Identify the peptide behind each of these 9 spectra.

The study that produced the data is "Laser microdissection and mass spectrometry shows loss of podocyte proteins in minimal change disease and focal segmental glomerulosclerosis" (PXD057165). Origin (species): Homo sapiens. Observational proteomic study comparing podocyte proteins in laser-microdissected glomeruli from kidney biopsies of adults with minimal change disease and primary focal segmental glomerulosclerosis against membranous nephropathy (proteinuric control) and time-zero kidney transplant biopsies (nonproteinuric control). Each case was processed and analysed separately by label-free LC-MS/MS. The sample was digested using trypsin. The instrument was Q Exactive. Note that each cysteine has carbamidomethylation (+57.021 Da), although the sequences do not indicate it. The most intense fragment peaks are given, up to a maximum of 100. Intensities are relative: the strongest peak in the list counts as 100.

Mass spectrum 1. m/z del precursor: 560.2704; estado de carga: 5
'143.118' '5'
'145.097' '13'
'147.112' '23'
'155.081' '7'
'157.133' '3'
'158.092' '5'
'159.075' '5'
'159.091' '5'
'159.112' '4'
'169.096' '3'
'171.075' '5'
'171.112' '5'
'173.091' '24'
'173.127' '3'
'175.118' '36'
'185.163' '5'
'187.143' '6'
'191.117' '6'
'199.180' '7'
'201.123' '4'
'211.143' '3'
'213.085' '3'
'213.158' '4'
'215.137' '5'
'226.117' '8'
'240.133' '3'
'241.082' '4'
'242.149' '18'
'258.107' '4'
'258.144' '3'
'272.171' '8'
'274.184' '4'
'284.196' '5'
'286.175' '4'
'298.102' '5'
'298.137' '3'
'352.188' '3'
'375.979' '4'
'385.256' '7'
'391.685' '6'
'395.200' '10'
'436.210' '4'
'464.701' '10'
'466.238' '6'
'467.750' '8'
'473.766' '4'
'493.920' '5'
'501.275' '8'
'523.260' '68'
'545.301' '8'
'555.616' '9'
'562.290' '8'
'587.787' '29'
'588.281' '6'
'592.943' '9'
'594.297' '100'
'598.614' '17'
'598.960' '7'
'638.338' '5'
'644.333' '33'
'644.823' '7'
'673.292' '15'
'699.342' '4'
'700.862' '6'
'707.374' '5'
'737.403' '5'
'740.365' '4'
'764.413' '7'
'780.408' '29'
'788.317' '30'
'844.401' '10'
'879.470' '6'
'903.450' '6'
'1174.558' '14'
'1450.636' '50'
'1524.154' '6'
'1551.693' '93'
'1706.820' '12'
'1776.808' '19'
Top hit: AGPAHAGHTAPM[Oxidation]RPSYSAQEGLAGYQR
Certainty: 0.90
Other possibilities: n/a
Error: +0.2 ppm
Backbone bonds with an ion: 9 of 26
Ions assigned:
* 158.092 = y(1)-NH3
* 175.118 = y(1)
* 226.117 = b(3)
* 242.149 = internal-GLA
* 391.685 = b(9)-H2O^2
* 436.210 = b(10)^2
* 466.238 = y(3)
* 523.260 = y(4)
* 592.943 = b(18)^3
* 594.297 = y(5)
* 707.374 = y(6)
* 764.413 = y(7)
* 1776.808 = b(18)

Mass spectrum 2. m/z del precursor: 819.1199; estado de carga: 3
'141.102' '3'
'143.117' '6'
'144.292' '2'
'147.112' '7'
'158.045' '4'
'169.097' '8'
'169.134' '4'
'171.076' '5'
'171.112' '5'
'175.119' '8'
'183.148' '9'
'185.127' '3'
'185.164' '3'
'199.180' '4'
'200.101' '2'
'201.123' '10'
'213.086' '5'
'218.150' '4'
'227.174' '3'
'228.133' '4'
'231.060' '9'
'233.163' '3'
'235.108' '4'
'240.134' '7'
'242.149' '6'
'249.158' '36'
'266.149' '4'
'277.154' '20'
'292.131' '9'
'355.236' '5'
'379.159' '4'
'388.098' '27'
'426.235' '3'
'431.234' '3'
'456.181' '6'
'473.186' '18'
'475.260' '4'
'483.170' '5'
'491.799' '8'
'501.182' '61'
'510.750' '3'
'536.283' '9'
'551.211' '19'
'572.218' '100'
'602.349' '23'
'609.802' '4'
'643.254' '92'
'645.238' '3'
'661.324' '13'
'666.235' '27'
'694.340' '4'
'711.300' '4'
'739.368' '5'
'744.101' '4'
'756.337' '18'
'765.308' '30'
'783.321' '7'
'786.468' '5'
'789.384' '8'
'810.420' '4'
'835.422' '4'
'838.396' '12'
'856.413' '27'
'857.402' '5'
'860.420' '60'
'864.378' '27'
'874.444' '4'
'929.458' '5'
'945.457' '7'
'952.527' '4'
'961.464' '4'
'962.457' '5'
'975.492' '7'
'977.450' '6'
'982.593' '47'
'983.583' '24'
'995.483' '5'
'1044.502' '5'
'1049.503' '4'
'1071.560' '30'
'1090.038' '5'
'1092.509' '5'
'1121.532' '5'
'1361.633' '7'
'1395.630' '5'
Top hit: DPAGDISVTPPAPAALPVALPTVASK
Certainty: 0.90
Other possibilities: n/a
Error: +0.4 ppm
Backbone bonds with an ion: 7 of 25
Ions assigned:
* 147.112 = y(1)
* 213.086 = b(2)
* 491.799 = y(10)^2
* 602.349 = y(6)
* 786.468 = y(8)
* 838.396 = b(9)-H2O
* 856.413 = b(9)
* 982.593 = y(10)
* 1121.532 = b(12)

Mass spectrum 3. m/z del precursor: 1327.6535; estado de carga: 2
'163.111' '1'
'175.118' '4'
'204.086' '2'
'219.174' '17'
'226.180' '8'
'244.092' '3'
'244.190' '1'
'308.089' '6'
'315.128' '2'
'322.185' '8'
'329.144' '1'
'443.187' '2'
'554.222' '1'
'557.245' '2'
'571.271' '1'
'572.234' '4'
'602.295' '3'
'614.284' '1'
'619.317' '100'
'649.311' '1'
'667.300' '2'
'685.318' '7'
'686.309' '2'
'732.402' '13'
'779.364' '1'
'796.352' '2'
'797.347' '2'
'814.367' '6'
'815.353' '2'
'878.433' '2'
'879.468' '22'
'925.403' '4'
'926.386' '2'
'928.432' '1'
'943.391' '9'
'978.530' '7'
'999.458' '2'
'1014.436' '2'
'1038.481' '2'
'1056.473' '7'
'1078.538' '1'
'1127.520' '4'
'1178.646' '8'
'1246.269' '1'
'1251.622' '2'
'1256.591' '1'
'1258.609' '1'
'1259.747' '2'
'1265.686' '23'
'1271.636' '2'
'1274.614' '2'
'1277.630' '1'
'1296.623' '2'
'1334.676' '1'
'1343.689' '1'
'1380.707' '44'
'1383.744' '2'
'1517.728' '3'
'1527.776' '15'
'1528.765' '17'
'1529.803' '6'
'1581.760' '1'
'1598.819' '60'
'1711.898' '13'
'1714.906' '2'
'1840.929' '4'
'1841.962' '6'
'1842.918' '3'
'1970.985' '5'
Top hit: GADQAELEEIAFDSSLVFIPAEFR
Certainty: 0.98
Other possibilities: n/a
Error: +0.5 ppm
Backbone bonds with an ion: 17 of 23
Ions assigned:
* 175.118 = y(1)
* 244.092 = b(3)
* 315.128 = internal-ADQ
* 322.185 = y(2)
* 329.144 = internal-QAE
* 443.187 = b(5)
* 554.222 = b(6)-H2O
* 572.234 = b(6)
* 602.295 = y(5)-NH3
* 619.317 = y(5)
* 667.300 = b(7)-H2O
* 685.318 = b(7)
* 732.402 = y(6)
* 796.352 = b(8)-H2O
* 814.367 = b(8)
* 879.468 = y(7)
* 926.386 = b(9)-NH3
* 943.391 = b(9)
* 978.530 = y(8)
* 1038.481 = b(10)-H2O
* 1056.473 = b(10)
* 1127.520 = b(11)
* 1178.646 = y(10)
* 1256.591 = b(12)-H2O
* 1265.686 = y(11)
* 1380.707 = y(12)
* 1527.776 = y(13)
* 1598.819 = y(14)
* 1711.898 = y(15)
* 1840.929 = y(16)

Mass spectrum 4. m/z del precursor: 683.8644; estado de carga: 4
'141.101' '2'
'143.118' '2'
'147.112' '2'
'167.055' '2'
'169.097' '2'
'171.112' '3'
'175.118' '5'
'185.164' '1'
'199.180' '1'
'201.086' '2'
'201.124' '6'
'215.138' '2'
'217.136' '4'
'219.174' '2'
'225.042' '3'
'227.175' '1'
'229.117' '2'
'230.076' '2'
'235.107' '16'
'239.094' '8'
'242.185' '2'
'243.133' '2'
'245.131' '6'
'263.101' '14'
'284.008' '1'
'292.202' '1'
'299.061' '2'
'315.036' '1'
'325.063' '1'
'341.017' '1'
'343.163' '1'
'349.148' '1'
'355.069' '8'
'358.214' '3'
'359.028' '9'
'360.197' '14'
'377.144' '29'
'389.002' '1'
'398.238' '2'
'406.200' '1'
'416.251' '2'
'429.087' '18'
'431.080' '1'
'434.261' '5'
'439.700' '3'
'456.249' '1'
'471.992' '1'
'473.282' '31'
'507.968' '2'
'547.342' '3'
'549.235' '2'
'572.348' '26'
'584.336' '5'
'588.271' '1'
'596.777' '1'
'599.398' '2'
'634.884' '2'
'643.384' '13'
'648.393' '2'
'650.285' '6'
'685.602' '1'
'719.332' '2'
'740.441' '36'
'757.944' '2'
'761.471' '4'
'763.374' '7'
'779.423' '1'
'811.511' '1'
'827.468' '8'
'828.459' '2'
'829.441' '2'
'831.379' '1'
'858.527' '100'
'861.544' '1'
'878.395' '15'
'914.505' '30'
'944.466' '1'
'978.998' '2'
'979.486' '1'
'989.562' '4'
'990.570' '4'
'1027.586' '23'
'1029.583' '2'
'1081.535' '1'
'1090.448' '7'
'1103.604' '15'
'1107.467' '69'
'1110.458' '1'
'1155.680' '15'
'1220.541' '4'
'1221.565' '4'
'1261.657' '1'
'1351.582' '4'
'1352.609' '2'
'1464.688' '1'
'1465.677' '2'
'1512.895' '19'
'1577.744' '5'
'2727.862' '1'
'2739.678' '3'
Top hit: YNRDTLDNDIMLIKLSSPAVINAR
Certainty: 0.99
Other possibilities: n/a
Error: -1.5 ppm
Backbone bonds with an ion: 18 of 23
Ions assigned:
* 141.101 = internal-PA-CO
* 143.118 = internal-AV-CO
* 169.097 = internal-PA
* 171.112 = internal-AV
* 175.118 = y(1)
* 199.180 = internal-LI-CO
* 201.124 = internal-LS
* 215.138 = internal-TL
* 217.136 = internal-IM-CO
* 227.175 = internal-LI
* 229.117 = internal-LD
* 230.076 = internal-DN
* 242.185 = internal-IK
* 245.131 = internal-IM
* 358.214 = internal-IML
* 360.197 = y(3)
* 398.238 = internal-AVIN
* 416.251 = internal-KLSS
* 439.700 = b(7)^2
* 456.249 = y(4)-NH3
* 473.282 = y(4)
* 549.235 = b(4)
* 572.348 = y(5)
* 634.884 = y(12)^2
* 643.384 = y(6)
* 650.285 = b(5)
* 740.441 = y(7)
* 763.374 = b(6)
* 827.468 = y(8)
* 878.395 = b(7)
* 914.505 = y(9)
* 944.466 = b(16)-H2O^2
* 1027.586 = y(10)
* 1090.448 = b(9)-NH3
* 1107.467 = b(9)
* 1155.680 = y(11)
* 1220.541 = b(10)
* 1351.582 = b(11)
* 1464.688 = b(12)
* 1512.895 = y(14)
* 1577.744 = b(13)

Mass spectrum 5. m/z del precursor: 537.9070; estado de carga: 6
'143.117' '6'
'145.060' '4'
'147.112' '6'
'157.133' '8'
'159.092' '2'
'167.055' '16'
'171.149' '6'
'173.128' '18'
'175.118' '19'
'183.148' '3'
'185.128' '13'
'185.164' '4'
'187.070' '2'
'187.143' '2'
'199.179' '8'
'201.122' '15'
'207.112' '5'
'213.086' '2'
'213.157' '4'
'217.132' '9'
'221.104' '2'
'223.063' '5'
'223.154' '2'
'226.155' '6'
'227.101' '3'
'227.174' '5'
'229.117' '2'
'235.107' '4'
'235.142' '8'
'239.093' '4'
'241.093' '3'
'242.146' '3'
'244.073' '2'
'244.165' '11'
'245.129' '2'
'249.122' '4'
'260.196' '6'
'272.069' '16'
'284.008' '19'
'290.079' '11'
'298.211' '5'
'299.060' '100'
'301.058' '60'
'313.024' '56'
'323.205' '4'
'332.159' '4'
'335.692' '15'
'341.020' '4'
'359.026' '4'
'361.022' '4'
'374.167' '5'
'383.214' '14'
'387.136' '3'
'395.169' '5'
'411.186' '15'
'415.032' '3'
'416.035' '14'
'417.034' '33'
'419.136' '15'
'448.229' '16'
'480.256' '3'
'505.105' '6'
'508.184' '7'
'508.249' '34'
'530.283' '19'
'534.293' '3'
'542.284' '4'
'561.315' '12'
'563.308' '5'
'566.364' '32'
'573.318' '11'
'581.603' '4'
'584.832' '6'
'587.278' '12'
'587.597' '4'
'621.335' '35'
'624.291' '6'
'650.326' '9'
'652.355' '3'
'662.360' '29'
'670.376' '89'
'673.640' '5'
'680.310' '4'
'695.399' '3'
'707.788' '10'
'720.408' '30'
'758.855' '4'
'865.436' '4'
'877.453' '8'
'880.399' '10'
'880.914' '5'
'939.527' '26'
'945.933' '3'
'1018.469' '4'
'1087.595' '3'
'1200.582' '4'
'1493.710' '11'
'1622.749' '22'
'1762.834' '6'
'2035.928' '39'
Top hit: ECFAPFSGGSFFEHEGRPLCENHFHAR
Certainty: 0.90
Other possibilities: n/a
Error: -0.0 ppm
Backbone bonds with an ion: 9 of 26
Ions assigned:
* 175.118 = y(1)
* 272.069 = b(2)-H2O
* 290.079 = b(2)
* 383.214 = y(3)
* 419.136 = b(3)-H2O
* 508.184 = b(4)
* 530.283 = y(4)
* 587.278 = y(14)^3
* 880.399 = y(14)^2
* 1018.469 = y(16)^2
* 1493.710 = y(12)
* 1622.749 = y(13)
* 2035.928 = y(16)

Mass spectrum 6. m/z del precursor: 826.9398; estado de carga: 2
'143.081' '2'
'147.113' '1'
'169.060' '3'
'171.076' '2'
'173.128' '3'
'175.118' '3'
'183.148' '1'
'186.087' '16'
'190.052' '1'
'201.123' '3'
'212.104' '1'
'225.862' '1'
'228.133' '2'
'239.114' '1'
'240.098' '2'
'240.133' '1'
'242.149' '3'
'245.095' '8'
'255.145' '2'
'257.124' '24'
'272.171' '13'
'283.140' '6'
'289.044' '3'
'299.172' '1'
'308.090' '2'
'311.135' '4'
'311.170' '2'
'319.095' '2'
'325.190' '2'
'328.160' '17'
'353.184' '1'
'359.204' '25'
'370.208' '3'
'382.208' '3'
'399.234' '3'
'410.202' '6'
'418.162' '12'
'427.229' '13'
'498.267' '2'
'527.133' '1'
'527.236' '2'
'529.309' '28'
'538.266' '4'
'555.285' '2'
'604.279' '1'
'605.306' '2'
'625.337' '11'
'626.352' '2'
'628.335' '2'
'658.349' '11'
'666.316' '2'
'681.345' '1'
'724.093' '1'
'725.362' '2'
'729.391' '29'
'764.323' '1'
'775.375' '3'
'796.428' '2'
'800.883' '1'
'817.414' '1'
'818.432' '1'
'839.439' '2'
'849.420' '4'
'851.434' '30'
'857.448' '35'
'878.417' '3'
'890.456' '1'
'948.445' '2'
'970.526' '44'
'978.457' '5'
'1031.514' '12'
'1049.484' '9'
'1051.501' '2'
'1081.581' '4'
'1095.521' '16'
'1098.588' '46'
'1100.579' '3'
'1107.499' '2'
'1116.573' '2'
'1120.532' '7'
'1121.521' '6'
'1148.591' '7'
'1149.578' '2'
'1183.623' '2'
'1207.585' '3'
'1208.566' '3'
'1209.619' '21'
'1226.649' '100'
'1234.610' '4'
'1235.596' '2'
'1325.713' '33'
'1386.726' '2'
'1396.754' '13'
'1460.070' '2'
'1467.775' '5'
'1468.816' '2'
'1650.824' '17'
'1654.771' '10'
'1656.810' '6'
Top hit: GQAAVQQLQAEGLSPR
Certainty: 0.99
Other possibilities: n/a
Error: +0.5 ppm
Backbone bonds with an ion: 13 of 15
Ions assigned:
* 143.081 = internal-AA
* 169.060 = b(2)-NH3
* 173.128 = internal-LS-CO
* 175.118 = y(1)
* 186.087 = b(2)
* 201.123 = internal-LS
* 228.133 = internal-VQ
* 239.114 = b(3)-H2O
* 240.098 = b(3)-NH3
* 242.149 = internal-QL
* 255.145 = y(2)-NH3
* 257.124 = b(3)
* 272.171 = y(2)
* 299.172 = internal-AVQ
* 311.135 = b(4)-NH3
* 328.160 = b(4)
* 359.204 = y(3)
* 370.208 = internal-QQL
* 399.234 = a(5)
* 410.202 = b(5)-NH3
* 427.229 = b(5)
* 498.267 = internal-QQLQ
* 529.309 = y(5)
* 538.266 = b(6)-NH3
* 555.285 = b(6)
* 605.306 = y(11)-NH3^2
* 658.349 = y(6)
* 666.316 = b(7)-NH3
* 729.391 = y(7)
* 796.428 = b(8)
* 818.432 = p-NH3^2
* 839.439 = y(8)-H2O
* 857.448 = y(8)
* 970.526 = y(9)
* 1098.588 = y(10)
* 1209.619 = y(11)-NH3
* 1226.649 = y(11)
* 1325.713 = y(12)
* 1396.754 = y(13)
* 1467.775 = y(14)

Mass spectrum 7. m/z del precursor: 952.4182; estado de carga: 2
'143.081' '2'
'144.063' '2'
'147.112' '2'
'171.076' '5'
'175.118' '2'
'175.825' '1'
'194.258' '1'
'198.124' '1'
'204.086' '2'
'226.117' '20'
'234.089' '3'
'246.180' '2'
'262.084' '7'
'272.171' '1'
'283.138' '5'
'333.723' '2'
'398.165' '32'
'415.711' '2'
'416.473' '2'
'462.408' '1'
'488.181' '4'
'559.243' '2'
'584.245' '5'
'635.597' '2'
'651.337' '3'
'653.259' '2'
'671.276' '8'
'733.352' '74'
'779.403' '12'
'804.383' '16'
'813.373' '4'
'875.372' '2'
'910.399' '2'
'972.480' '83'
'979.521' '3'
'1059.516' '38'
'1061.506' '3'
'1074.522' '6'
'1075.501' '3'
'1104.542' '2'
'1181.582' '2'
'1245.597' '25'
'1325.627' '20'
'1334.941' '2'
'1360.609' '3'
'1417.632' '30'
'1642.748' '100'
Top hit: CTPQGDWSPAAPTCEVK
Certainty: 0.99
Other possibilities: n/a
Error: -1.1 ppm
Backbone bonds with an ion: 10 of 16
Ions assigned:
* 143.081 = internal-AA
* 147.112 = y(1)
* 198.124 = internal-PQ-CO
* 226.117 = internal-PQ
* 234.089 = a(2)
* 246.180 = y(2)
* 262.084 = b(2)
* 283.138 = internal-PQG
* 398.165 = internal-PQGD
* 488.181 = internal-PTCE
* 584.245 = internal-PQGDW
* 671.276 = internal-PQGDWS
* 733.352 = y(6)
* 804.383 = y(7)
* 813.373 = y(15)-NH3^2
* 972.480 = y(9)
* 1059.516 = y(10)
* 1245.597 = y(11)
* 1360.609 = y(12)
* 1417.632 = y(13)
* 1642.748 = y(15)

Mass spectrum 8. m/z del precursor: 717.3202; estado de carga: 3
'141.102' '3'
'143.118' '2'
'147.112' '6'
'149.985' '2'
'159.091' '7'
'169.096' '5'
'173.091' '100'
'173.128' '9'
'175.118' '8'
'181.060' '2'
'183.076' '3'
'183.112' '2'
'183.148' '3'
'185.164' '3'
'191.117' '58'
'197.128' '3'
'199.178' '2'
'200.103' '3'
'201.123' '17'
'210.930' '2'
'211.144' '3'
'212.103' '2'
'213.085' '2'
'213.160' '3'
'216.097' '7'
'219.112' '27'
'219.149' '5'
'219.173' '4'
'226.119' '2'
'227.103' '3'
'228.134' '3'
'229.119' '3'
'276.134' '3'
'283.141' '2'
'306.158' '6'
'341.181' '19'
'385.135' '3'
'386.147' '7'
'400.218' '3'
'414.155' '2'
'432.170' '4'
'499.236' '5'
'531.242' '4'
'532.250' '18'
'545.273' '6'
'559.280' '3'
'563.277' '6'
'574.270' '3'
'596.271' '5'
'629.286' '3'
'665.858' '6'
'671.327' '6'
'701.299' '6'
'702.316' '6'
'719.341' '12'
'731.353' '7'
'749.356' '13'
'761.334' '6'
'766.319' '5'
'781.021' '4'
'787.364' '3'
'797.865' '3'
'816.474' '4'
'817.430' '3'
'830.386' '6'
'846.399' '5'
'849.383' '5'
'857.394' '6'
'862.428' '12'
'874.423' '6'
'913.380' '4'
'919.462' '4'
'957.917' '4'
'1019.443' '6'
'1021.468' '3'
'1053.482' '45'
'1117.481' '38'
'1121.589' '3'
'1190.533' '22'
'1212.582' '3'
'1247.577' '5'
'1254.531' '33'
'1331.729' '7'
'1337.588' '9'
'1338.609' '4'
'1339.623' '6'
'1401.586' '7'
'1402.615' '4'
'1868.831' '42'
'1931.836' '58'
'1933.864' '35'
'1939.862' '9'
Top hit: FAGSESAVFHGFFSM[Oxidation]PEMR
Certainty: 0.99
Other possibilities: n/a
Error: -0.4 ppm
Backbone bonds with an ion: 10 of 18
Ions assigned:
* 175.118 = y(1)
* 191.117 = a(2)
* 216.097 = internal-AGS
* 219.112 = b(2)
* 276.134 = b(3)
* 306.158 = y(2)
* 532.250 = y(4)
* 701.299 = y(11)^2
* 766.319 = y(6)
* 849.383 = b(16)-H2O^2
* 913.380 = y(7)
* 957.917 = y(17)-NH3^2
* 1053.482 = y(9)-CH4SO
* 1117.481 = y(9)
* 1190.533 = y(10)-CH4SO
* 1254.531 = y(10)
* 1401.586 = y(11)
* 1931.836 = y(17)

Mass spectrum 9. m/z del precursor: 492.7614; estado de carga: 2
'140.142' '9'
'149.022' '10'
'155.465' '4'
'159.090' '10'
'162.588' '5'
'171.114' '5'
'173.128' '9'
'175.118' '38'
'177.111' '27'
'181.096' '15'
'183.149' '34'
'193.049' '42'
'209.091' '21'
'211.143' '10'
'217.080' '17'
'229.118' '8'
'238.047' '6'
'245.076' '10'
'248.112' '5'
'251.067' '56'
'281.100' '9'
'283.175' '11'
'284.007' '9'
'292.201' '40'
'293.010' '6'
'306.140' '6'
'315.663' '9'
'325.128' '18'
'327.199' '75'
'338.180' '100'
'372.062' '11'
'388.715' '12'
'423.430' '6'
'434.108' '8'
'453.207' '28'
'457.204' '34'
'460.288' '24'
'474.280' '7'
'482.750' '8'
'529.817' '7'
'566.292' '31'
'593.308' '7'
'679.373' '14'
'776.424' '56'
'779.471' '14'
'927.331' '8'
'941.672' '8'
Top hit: [Gln->pyro-Glu]-QPPLLDYR
Certainty: 0.99
Other possibilities: n/a
Error: +0.6 ppm
Backbone bonds with an ion: 6 of 7
Ions assigned:
* 175.118 = y(1)
* 181.096 = a(2)
* 209.091 = b(2)
* 306.140 = b(3)
* 338.180 = y(2)
* 388.715 = y(6)^2
* 453.207 = y(3)
* 566.292 = y(4)
* 679.373 = y(5)
* 776.424 = y(6)